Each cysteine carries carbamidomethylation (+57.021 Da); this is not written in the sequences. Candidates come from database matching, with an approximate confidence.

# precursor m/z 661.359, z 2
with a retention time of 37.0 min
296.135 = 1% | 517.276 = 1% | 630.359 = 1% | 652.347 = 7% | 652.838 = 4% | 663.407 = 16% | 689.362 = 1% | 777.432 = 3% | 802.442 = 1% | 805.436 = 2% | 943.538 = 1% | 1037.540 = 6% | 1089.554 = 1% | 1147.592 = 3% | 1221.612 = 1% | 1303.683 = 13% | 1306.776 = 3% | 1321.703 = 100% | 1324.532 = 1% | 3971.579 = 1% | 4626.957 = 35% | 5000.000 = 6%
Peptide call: QRPYFILNDR
Confidence: 90%
Cleavages seen: 5 of 9
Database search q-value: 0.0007
Precursor neutral mass: 1320.703 Da
Residues whose order the peaks leave open: Q1-R2, P3-Y4, L7-D9
Explained peaks:
y4 517.276
y5 630.359
y6 777.432
y8 1037.540
b6 805.436
b9 1147.592
parent-H2O++ 652.347
parent-NH3++ 652.838
parent 1321.703

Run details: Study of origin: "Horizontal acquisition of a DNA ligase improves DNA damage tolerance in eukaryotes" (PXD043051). The sample was obtained from Adineta vaga. Sample conditions: material: whole animal soluble protein extract. Protein digestion was performed with trypsin. The peptides were measured on timsTOF Pro.